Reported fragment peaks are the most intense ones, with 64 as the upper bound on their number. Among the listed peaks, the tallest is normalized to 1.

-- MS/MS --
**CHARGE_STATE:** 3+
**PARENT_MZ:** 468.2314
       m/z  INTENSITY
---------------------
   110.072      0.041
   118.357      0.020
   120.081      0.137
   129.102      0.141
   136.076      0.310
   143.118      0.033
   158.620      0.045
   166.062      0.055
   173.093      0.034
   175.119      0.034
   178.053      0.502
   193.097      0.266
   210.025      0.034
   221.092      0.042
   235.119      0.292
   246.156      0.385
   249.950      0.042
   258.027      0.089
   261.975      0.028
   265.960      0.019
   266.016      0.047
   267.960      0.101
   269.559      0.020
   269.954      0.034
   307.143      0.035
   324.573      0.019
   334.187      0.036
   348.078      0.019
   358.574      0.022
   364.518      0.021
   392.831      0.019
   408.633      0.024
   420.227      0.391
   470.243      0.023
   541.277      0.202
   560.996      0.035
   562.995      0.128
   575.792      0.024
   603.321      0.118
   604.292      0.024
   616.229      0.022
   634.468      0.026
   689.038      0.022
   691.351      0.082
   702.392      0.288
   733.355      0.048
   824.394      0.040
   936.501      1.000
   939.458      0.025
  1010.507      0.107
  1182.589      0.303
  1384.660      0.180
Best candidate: GYTAASIREFC[+57.0215]K
Confidence: fairly confident, 90%
Protein match: Glutamine--tRNA ligase (glnS, Q8X9H8)
Protein positions: 301-312
Protein's organism: Escherichia coli
Peak assignments: 136.076 = immonium Y, 1182.589 = y10, 193.097 = a2, 541.277 = y9^2+, 129.102 = y1-18, 120.081 = immonium F, 1010.507 = y8, 221.092 = b2, 307.143 = y2, 939.458 = y7, 470.243 = y7^2+

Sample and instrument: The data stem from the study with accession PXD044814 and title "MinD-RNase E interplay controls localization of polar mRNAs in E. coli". The sample comes from Escherichia coli. Proteins were subjected to digestion with trypsin. Instrument = Q Exactive Plus. Peaks come from MaxQuant's processed lists, in which most multiply charged fragments are given as 1+.